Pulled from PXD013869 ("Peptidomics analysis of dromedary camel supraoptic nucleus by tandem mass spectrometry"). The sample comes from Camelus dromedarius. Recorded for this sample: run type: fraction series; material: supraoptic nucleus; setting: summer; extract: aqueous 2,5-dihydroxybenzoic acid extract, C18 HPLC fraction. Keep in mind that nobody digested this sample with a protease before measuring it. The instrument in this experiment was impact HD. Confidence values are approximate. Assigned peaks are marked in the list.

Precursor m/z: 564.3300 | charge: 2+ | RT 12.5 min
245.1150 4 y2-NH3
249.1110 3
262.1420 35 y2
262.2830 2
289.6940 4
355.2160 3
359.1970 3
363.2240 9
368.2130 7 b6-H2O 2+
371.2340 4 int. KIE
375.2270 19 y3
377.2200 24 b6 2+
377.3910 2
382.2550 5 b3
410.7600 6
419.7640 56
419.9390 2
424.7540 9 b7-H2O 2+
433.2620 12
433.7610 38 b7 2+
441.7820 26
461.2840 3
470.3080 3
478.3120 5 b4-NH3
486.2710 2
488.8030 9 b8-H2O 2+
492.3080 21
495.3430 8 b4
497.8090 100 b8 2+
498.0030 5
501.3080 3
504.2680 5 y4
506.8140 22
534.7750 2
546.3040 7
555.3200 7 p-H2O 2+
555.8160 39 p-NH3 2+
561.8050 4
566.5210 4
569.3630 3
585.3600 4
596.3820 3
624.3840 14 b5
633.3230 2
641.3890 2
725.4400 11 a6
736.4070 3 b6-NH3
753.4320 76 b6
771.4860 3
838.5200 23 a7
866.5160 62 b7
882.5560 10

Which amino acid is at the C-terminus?
The residue is aspartate (D).

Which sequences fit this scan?
PRKIEEIKD
Confidence: very strong

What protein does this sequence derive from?
Large ribosomal subunit protein eL38 (Cadr_000019766, A0A5N4D1D9), residues 33 to 41.

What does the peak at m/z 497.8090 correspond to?
Peak m/z 497.8090 -> b8 2+: the first 8 residues (PRKIEEIK), charge 2+.

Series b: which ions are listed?
b3, b4, b5, b6, b7 and b8.

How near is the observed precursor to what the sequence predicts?
Error +9.6 ppm vs. calculated m/z 564.3246.